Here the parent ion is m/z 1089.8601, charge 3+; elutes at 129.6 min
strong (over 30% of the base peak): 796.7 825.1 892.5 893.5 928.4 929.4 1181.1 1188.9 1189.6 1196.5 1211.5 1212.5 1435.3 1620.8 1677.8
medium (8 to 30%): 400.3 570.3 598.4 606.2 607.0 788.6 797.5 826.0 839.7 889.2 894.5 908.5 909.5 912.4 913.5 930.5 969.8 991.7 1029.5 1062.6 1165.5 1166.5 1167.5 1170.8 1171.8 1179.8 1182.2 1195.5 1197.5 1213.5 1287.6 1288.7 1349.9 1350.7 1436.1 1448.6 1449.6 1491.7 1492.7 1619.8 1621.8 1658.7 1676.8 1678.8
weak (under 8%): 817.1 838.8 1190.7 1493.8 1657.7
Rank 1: (+229.16)-GLP(+15.99)GPPGAP(+15.99)GPQGFQGPPGEPGEP(+15.99)GGSGPMGPR (very weak) / (+229.16)-GLP(+15.99)GPPGAP(+15.99)GPQGFQGPPGEP(+15.99)GEPGGSGPMGPR (very weak)
Same sequence; the site is what is uncertain.
Observed mass: 3266.558 Da
Peaks accounted for for the leading candidate:
400.3,b2
570.3,b4
606.2,y13(2+)
796.7,y17(2+)
825.1,y18(2+)
838.8,b16(2+)
889.2,y19(2+)
892.5,b8
893.5,b8 iso1
928.4,y10
929.4,y10 iso1
1062.6,b10
1170.8,b23(2+)
1188.9,y25(2+)
1211.5,y13
1212.5,y13 iso1
1287.6,b12
1349.9,y29(2+)
1491.7,b14 or y32(2+)
1619.8,b15
1676.8,b16

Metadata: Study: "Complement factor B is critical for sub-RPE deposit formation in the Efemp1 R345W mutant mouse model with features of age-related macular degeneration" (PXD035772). Sample origin: Mus musculus. Digested with trypsin. Recorded with CID fragmentation (instrument: Orbitrap Fusion Lumos). Fragments were measured at unit resolution, so match them within 0.5 m/z.